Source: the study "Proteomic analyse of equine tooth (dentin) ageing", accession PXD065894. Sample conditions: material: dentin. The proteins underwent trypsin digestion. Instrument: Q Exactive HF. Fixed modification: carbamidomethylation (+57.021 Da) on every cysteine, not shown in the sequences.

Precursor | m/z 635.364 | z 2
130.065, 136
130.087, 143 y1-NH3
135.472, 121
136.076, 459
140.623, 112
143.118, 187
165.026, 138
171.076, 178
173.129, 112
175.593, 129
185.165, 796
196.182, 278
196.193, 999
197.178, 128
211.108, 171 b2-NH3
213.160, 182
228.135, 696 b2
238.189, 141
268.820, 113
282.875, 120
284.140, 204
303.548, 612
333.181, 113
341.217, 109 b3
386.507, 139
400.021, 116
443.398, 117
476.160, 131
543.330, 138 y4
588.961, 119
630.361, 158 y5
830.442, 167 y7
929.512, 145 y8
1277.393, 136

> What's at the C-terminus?
The residue is lysine (K).

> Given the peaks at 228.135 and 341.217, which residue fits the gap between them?
Difference 113.082, in line with leucine or isoleucine (L/I) (residue mass 113.084).

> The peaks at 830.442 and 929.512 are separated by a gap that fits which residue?
Peak-to-peak difference 99.070; matches valine (V), residue mass 99.068.

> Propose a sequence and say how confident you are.
VQLVAESPWLK
Estimated probability: 0.99
Other candidates: none

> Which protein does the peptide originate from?
C4a anaphylatoxin (LOC100059239, A0A9L0R7H5), residues 108 to 118.